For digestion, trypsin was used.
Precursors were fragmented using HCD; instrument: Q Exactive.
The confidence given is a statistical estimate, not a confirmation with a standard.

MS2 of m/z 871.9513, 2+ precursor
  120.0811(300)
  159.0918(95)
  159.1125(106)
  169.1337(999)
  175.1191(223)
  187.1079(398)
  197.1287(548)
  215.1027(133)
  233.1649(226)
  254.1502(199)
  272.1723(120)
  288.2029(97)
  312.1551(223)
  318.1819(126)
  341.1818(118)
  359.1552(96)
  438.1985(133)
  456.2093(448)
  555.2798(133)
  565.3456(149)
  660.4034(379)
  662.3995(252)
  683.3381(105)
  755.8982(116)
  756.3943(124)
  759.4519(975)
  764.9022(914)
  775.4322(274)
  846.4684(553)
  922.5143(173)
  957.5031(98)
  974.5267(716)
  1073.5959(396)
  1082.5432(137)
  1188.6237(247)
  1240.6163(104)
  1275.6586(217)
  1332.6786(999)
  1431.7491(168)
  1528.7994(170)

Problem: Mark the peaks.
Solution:
* 175.1191 = y1
* 288.2029 = y2
* 660.4034 = y6
* 775.4322 = y7
* 846.4684 = y8
* 974.5267 = y9
* 1073.5959 = y10
* 1188.6237 = y11
* 1275.6586 = y12
* 1332.6786 = y13
* 1431.7491 = y14
* 1528.7994 = y15
* 764.9022 = y15++
* 215.1027 = b2
* 312.1551 = b3
* 555.2798 = b6
* 957.5031 = y9-NH3
* 755.8982 = y15-H2O++
* 756.3943 = y15-NH3++
* 187.1079 = a2
* 169.1337 = int VP-CO
* 197.1287 = int VP
* 254.1502 = int PVG
* 341.1818 = int PVGS
* 359.1552 = int VGSD
* 456.2093 = int PVGSD

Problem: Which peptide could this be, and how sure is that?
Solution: DVPVGSDVQADSTALLR
Estimated confidence: very strong, 99%

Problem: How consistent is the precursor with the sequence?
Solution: We calculate m/z 871.9496, so the error is +2.0 ppm.

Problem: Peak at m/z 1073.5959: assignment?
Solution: At m/z 1073.5959: y10, corresponding to the last 10 residues (VQADSTALLR), charge 1+.